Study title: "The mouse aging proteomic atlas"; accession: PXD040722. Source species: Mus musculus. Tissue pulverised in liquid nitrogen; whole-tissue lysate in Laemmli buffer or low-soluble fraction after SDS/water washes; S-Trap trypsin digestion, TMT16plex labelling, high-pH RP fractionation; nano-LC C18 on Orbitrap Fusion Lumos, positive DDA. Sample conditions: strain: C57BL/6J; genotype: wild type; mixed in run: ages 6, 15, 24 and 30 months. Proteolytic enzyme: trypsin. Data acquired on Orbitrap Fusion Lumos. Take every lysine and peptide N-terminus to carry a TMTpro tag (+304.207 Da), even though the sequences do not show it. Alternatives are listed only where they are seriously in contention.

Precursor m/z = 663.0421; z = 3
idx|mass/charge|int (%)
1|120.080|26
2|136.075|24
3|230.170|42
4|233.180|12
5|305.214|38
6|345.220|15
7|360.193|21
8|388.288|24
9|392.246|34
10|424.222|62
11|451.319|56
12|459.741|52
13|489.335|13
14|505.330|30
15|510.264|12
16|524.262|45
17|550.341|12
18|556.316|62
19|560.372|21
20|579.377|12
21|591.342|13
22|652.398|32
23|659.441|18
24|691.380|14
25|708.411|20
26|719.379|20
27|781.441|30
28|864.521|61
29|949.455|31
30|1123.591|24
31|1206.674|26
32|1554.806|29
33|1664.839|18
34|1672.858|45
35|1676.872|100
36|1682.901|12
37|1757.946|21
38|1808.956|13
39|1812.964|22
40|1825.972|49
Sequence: SLFEQVDREQK (0.99)
PTMs: only the fixed ones | Molecular formula: C75[13C]14H145N19[15N]4O27 | Bond coverage: 7 of 10 | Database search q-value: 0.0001 | Protein match: Dehydrogenase/reductase SDR family member 1 (Dhrs1, Q99L04) | Protein's organism: Mus musculus | Observed mass: 1986.104 Da | Residues the ladder does not order: Q5-D7, R8-E9
Peaks accounted for: F immonium at 120.080, tag ion at 305.214, b1 at 392.246, y1 at 451.319, b2 at 505.330, y2 at 579.377, b3 at 652.398, b4 at 781.441, y4 at 864.521, b7 at 1123.591, y7 at 1206.674